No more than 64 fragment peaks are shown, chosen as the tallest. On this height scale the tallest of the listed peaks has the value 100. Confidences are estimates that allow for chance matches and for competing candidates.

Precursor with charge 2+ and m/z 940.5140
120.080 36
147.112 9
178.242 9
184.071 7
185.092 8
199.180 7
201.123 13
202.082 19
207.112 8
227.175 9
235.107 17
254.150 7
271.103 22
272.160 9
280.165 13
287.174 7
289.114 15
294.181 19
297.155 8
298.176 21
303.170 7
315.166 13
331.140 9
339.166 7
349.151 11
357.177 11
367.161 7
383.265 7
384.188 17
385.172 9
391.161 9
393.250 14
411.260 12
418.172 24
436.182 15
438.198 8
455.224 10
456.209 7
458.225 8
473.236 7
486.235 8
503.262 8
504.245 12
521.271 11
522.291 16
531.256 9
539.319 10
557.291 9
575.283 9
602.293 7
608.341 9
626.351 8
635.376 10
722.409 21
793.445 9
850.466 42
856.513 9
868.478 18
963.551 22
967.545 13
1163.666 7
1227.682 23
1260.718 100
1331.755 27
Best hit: FSNSLAPSIIGASLEVFK
Probability correct: 99%
Calculated monoisotopic mass: 1879.0091 Da
Precursor mass error: +2.3 ppm
Protein: 2-amino-3-ketobutyrate coenzyme A ligase (kbl, A0A2G9II59)
Species: Prevotella intermedia
Neutral mass: 1879.013 Da
Residues whose order the peaks leave open: F1-S2, S8-I9
Fragment annotation: y1 (147.112) | y2 (294.181) | y3 (393.250) | y4 (522.291) | y5 (635.376) | y6 (722.409) | y7 (793.445) | y8 (850.466) | y9 (963.551) | y11 (1163.666) | y12 (1260.718) | y13 (1331.755) | b2 (235.107) | b3 (349.151) | b4 (436.182) | b3-H2O (331.140) | b4-H2O (418.172) | b5-H2O (531.256) | b6-H2O (602.293) | a2 (207.112) | int. SN-H2O (184.071) | int. PS (185.092) | int. II-CO (199.180) | int. SL (201.123) | int. SN (202.082) | int. II (227.175) | int. SLA-H2O (254.150) | int. SNS-H2O (271.103) | int. SLA (272.160) | int. PSI-H2O (280.165) | int. SNS (289.114) | int. NSL-H2O (297.155) | int. PSI (298.176) | int. NSL (315.166) | int. PSII (411.260) | int. PSIIGA (539.319) | imm F (120.080)

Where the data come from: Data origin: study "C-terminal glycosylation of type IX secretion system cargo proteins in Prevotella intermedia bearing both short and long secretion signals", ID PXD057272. The sample comes from Prevotella intermedia ATCC 25611 = DSM 20706. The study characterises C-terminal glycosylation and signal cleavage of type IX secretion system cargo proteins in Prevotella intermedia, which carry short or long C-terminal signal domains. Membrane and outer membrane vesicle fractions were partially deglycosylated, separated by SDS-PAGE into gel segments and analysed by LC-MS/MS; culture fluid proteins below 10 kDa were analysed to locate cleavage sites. The proteins underwent trypsin digestion. Spectra from Orbitrap Fusion Lumos.